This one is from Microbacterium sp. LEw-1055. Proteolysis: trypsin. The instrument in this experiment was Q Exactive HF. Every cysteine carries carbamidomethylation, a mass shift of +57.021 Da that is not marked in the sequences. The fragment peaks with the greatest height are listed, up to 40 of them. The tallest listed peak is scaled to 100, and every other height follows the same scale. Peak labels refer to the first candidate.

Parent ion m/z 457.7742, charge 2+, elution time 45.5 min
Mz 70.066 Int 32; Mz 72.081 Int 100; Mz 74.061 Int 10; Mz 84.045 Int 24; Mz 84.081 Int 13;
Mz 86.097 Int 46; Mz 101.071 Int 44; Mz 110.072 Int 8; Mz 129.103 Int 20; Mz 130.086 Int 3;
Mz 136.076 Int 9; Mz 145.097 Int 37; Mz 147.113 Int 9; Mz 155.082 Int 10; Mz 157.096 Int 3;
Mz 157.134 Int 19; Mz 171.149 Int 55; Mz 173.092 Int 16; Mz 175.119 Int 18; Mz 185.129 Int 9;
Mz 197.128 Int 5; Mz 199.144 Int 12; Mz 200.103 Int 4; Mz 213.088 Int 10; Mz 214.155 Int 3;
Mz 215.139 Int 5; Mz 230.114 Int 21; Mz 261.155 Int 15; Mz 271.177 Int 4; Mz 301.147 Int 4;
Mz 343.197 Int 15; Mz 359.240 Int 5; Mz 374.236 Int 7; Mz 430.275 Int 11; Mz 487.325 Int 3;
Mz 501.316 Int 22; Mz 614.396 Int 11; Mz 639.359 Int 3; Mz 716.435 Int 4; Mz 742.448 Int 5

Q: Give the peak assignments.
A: 175.119: y1 +R, 359.240: y3 +AL, 430.275: y4 +A, 501.316: y5 +A, 614.396: y6 +L, 742.448: y7 +Q, 173.092: b2 +TA, 301.147: b3 +Q, 271.177: y2-NH3, 155.082: b2-H2O, 74.061: a1, 145.097: a2, 84.045: Imm-Q-NH3, 86.097: Imm-L/I, 101.071: Imm-Q

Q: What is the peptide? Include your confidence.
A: TAQLAAALR (confidence 0.99)

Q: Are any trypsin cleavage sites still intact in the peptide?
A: No.

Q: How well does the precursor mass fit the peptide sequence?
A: Expected m/z 457.7745; deviation -0.7 ppm.

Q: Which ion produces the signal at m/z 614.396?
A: The ion at m/z 614.396 is y6, corresponding to the last 6 residues (LAAALR), charge 1+.